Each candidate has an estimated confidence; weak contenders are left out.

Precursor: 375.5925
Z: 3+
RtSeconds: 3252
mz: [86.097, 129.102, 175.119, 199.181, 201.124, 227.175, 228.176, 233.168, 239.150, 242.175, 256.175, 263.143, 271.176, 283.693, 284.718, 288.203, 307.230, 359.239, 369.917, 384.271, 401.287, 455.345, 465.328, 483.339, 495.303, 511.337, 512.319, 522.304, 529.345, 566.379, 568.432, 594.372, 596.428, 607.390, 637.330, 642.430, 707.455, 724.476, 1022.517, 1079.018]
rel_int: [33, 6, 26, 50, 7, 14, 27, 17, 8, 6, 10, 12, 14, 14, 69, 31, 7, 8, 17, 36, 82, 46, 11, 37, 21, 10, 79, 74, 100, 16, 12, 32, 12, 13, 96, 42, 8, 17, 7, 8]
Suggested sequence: VRKVLQLLR
Match probability: 0.99
Runners-up: nothing close
Mods: none
Calculated mass: 1123.7553 Da
Error: +0.3 ppm
Share of listed intensity explained: 63%
Cleavages seen: 7 of 8
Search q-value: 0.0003
From protein: Large ribosomal subunit protein uL30 (Rpl7, P14148)
Residues: 127-135
Observed mass: 1123.756 Da
Order not shown by the fragments: V1-R2
Assigned peaks:
529.345 → y4
401.287 → y3
512.319 → y4-NH3
199.181 → int. LL-CO
455.345 → a4
642.430 → y5
483.339 → b4
384.271 → b3
86.097 → immonium L/I
288.203 → y2
175.119 → y1
369.917 → precursor-NH3+++
233.168 → b4-H2O++
724.476 → b6
227.175 → int. LL
271.176 → y2-NH3
568.432 → a5
596.428 → b5
465.328 → b4-H2O
511.337 → y4-H2O
256.175 → b2
239.150 → b2-NH3
707.455 → b6-NH3
242.175 → b4++

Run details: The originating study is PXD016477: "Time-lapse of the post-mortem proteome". The sample material stems from Mus musculus. Recorded for this sample: strain: CBB6F1; material: mandible (dentary); genotype: wild type; treatment: post-mortem at 21 °C; time: 24 h post-mortem. Proteins were cut into peptides with trypsin. MS instrument: Q Exactive.